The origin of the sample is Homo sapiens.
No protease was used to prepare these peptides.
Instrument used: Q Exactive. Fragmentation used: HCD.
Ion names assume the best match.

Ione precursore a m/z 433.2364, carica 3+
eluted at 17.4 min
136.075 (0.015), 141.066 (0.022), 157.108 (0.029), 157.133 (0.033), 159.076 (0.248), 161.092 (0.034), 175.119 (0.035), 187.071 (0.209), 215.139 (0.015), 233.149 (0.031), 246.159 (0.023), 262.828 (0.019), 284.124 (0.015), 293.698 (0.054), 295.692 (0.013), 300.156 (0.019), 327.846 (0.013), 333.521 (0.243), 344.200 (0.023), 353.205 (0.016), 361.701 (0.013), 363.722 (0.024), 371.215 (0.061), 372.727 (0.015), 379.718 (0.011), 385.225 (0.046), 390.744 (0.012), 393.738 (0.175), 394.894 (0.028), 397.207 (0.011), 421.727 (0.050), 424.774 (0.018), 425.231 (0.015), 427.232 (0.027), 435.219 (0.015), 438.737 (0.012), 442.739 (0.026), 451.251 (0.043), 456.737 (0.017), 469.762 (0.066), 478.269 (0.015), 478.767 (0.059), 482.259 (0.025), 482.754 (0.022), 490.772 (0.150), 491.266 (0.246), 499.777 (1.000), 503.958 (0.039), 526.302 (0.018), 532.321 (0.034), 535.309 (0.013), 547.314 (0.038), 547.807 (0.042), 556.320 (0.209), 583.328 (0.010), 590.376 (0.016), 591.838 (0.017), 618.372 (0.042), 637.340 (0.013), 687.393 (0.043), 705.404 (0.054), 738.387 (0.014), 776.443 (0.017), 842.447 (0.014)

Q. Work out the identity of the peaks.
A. [(175.12, "y1"), (293.70, "y4(2+)"), (393.74, "y6(2+)"), (451.25, "y7(2+)"), (499.78, "y8(2+)"), (333.52, "y8(3+)"), (556.32, "y9(2+)"), (371.22, "y9(3+)"), (591.84, "y10(2+)"), (394.89, "y10(3+)"), (187.07, "b2"), (300.16, "b3"), (397.21, "b4"), (157.11, "y1-18"), (385.23, "y6-17(2+)"), (442.74, "y7-17(2+)"), (490.77, "y8-18(2+)"), (491.27, "y8-17(2+)"), (547.31, "y9-18(2+)"), (547.81, "y9-17(2+)"), (583.33, "y10-17(2+)"), (159.08, "a2"), (427.23, "p-18(3+)"), (284.12, "int(PDA)")]

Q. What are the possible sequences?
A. DALPDAERRVR
ID confidence: 99%